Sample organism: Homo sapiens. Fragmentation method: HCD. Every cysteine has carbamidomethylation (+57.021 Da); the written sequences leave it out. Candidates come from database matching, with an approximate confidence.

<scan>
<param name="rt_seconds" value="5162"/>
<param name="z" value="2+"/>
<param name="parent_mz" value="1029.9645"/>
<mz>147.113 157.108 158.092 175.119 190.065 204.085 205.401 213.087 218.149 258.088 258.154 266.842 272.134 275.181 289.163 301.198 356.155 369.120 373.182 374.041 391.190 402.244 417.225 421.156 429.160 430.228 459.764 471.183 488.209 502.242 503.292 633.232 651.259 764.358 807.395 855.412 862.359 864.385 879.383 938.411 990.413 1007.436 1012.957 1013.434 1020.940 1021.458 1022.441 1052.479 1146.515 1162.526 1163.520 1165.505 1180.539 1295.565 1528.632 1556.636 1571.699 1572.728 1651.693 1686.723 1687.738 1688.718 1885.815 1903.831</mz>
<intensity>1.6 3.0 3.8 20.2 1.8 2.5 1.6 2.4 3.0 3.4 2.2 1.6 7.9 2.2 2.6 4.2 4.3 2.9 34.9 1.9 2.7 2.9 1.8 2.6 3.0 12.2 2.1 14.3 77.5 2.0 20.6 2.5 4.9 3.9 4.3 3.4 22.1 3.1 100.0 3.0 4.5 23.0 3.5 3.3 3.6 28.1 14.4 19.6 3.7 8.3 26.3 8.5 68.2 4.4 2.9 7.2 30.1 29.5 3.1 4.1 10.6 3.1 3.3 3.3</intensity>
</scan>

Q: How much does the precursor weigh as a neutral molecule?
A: Mass (neutral) 2057.914 Da, computed as (m/z − 1.00728) × 2.

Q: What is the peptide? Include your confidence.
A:
1. RTDDYLDQPCYETINR [99%]

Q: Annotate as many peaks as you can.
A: 175.119 y1, 289.163 y2, 402.244 y3, 503.292 y4, 1052.479 y8, 1180.539 y9, 1295.565 y10, 1571.699 y12, 1686.723 y13, 258.154 b2, 373.182 b3, 488.209 b4, 764.358 b6, 879.383 b7, 1007.436 b8, 1556.636 b12, 157.108 y1-H2O, 158.092 y1-NH3, 272.134 y2-NH3, 938.411 y7-NH3, 1162.526 y9-H2O, 1163.520 y9-NH3, 1885.815 y15-NH3, 356.155 b3-NH3, 471.183 b4-NH3, 862.359 b7-NH3, 990.413 b8-NH3, 1528.632 a12, 1020.940 p-H2O^2, 1021.458 p-NH3^2, 258.088 int PC, 421.156 int PCY

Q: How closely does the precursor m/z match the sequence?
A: theoretical_mz=1029.9629; error=+1.5 ppm.

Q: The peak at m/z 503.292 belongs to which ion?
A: Identity of m/z 503.292: y4 - the last 4 residues (TINR), charge 1+.

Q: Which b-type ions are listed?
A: b2, b3, b4, b6, b7, b8 and b12.

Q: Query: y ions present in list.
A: y1, y2, y3, y4, y8, y9, y10, y12 and y13.